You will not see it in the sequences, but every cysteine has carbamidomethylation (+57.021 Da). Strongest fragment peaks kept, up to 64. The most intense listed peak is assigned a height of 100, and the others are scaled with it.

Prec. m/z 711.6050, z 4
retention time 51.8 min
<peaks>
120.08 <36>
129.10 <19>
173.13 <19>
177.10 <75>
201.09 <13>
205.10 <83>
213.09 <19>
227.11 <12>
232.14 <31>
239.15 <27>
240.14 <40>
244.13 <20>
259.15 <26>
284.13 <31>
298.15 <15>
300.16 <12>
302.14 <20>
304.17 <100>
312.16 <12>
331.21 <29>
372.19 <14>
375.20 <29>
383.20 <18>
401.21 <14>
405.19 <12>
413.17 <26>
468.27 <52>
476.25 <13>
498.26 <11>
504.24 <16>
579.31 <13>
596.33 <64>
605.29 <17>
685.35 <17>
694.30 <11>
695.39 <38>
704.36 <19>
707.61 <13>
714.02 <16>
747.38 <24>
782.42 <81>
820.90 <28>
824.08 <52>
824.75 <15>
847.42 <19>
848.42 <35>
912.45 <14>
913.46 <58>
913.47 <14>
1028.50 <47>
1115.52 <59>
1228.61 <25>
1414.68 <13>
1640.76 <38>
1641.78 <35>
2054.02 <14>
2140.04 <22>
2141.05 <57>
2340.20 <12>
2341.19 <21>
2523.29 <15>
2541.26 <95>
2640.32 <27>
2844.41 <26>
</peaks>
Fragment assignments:
304.17 → b3
205.10 → b2
782.42 → y7
177.10 → a2
596.33 → y5
1115.52 → y10
468.27 → y4
1028.50 → y9
1640.76 → y15
695.39 → y6
848.42 → b9
232.14 → y2
375.20 → b4
331.21 → y3
820.90 → y15++
413.17 → internal-PEAD
1228.61 → y11
2140.04 → y20
302.14 → internal-AET
244.13 → internal-VSG
847.42 → y24+++
704.36 → b7
605.29 → b6
714.02 → y20+++
504.24 → b5
372.19 → internal-SGVQ
913.47 → y8
476.25 → a5
1414.68 → y13
201.09 → internal-AE
579.31 → y5-NH3
2340.20 → y22
Sequence: GFVAETVSGVQKPEADLSDMSVQHVGR - 99%
Mods: none
Chemical formula: C121H195N35O42S
Precursor error: -0.4 ppm
Explained intensity: 57%
Bonds covered: 19 of 26

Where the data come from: Experimental condition: organism: Hordeum vulgare; material: seed embryo; extract: phosphopeptide enrichment (HAMMOC). The proteins were cleaved with trypsin. The measurements were made on TripleTOF 5600.